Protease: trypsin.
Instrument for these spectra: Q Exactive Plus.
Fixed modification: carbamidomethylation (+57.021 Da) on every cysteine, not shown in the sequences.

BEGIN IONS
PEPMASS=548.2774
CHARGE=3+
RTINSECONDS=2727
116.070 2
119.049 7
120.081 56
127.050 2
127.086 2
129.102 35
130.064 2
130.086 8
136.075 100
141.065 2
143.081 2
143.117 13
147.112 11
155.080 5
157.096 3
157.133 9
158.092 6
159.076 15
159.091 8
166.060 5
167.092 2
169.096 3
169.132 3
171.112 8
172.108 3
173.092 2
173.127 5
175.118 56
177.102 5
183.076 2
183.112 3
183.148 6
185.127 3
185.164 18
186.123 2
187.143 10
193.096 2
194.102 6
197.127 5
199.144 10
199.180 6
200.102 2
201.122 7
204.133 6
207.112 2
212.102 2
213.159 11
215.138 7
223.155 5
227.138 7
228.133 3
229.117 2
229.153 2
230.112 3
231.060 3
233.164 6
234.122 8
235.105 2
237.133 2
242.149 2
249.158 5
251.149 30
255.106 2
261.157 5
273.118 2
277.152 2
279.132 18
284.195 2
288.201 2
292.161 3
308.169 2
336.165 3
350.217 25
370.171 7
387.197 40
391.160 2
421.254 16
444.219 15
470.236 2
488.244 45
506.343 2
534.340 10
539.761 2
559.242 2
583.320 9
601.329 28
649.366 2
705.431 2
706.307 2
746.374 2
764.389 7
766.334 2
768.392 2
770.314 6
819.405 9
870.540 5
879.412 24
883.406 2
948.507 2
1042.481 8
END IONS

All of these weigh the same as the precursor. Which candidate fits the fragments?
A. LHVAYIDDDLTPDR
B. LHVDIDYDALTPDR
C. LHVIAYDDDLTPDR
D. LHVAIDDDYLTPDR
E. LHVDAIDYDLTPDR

D fits best. The counts of b and y ions that match are 9 for A, 8 for B, 9 for C, 13 for D and 11 for E.

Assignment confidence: 0.90
Annotated peaks: 136.075: Y immonium, 143.117: internal VA-CO, 157.133: internal AI-CO, 158.092: y1-NH3, 171.112: internal VA, 175.118: y1, 185.127: internal AI, 187.143: internal LT-CO, 194.102: y3++, 197.127: internal LT-H2O, 201.122: internal ID-CO, 215.138: internal LT, 223.155: a2, 229.117: internal ID, 231.060: internal DD, 237.133: internal HV, 249.158: internal YL-CO, 251.149: b2, 273.118: y2-NH3, 277.152: internal YL, 284.195: internal VAI, 292.161: y5-H2O++, 308.169: internal HVA, 350.217: b3, 370.171: y3-NH3, 387.197: y3, 421.254: b4, 470.236: y4-H2O, 488.244: y4, 506.343: a5, 534.340: b5, 583.320: y5-H2O, 601.329: y5, 649.366: b6, 746.374: b7-H2O, 764.389: b7, 879.412: b8, 1042.481: b9